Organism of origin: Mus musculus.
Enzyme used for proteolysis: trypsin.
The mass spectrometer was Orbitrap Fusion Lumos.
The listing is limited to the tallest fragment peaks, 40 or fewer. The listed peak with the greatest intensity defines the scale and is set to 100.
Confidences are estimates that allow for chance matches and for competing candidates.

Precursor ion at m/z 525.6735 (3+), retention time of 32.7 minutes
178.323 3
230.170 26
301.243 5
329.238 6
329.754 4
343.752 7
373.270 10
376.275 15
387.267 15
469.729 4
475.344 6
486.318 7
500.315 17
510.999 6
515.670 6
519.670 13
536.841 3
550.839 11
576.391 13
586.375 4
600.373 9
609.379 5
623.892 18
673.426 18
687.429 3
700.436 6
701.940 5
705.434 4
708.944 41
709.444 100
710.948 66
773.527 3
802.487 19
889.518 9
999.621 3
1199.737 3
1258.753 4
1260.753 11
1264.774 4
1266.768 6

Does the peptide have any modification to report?
Yes, modified as follows: a TMT 6/10/11-plex tag on the N-terminus, a TMT 6/10/11-plex tag on K2 and a TMT 6/10/11-plex tag on K8.

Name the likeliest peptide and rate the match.
(tmt)-VK(tmt)SPETVK(tmt)
Match confidence: confident

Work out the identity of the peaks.
376.275,y(1)+
475.344,y(2)+
576.391,y(3)+
705.434,y(4)+
802.487,y(5)+
889.518,y(6)+
623.892,y(7)++
329.238,b(1)+
343.752,b(2)++
773.527,b(3)+
387.267,b(3)++
999.621,b(5)+
500.315,b(5)++
550.839,b(6)++
1199.737,b(7)+
600.373,b(7)++
687.429,y(4)-H2O+
301.243,a(1)+
519.670,p-H2O+++
230.170,cleaved tag

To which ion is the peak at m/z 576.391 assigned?
The peak at m/z 576.391 is the ion y(3)+, which here means the last 3 residues (TVK), charge 1+.